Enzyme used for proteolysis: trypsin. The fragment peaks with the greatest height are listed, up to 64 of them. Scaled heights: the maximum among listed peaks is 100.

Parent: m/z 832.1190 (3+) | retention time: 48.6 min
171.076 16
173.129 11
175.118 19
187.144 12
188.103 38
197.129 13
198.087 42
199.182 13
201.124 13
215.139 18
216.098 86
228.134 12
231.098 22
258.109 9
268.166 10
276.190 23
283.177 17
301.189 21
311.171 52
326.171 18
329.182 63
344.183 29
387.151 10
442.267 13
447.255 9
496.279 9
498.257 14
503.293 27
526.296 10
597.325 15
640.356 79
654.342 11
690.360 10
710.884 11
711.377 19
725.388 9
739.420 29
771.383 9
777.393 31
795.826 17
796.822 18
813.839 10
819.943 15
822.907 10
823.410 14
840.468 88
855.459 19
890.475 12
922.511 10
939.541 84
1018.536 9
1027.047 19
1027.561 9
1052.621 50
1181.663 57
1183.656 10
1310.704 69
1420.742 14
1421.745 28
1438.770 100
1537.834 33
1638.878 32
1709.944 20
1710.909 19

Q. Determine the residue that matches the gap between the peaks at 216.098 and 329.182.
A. Gap: 113.084 | Match: leucine or isoleucine (L/I) | Residue mass: 113.084

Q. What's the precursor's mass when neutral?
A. The value is 2493.335 Da, the product of (m/z − 1.00728) and 3.

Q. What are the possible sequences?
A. NTLLTELATVQEEIVTVHNTLR [firm]

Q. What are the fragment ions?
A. y(1) (175.118) | y(4) (503.293) | y(5) (640.356) | y(6) (739.420) | y(7) (840.468) | y(8) (939.541) | y(9) (1052.621) | y(10) (1181.663) | y(11) (1310.704) | y(12) (1438.770) | y(13) (1537.834) | y(14) (1638.878) | y(14)^2 (819.943) | y(15)^2 (855.459) | y(18)^2 (1027.047) | b(2) (216.098) | b(3) (329.182) | b(4) (442.267) | y(8)-17 (922.511) | y(12)-18 (1420.742) | y(12)-17 (1421.745) | y(12)-18^2 (710.884) | y(12)-17^2 (711.377) | y(18)-17^2 (1018.536) | b(2)-18 (198.087) | b(3)-18 (311.171) | b(6)-18 (654.342) | a(2) (188.103) | a(3) (301.189) | TV-28 internal (173.129) | TL-28 internal (187.144) | TL-18 internal (197.129) | TV internal (201.124) | TL internal (215.139) | VQ internal (228.134) | TE internal (231.098) | QE internal (258.109) | LTE-18 internal (326.171) | LTE internal (344.183) | QEE internal (387.151)

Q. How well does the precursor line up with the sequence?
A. Calc. m/z 832.1219, error -3.5 ppm.

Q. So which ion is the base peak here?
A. At m/z 1438.770: y(12), corresponding to the last 12 residues (QEEIVTVHNTLR), charge 1+.

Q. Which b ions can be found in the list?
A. b2, b3 and b4.

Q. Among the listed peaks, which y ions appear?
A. y1, y4, y5, y6, y7, y8, y9, y10, y11, y12, y13, y14, y15 and y18.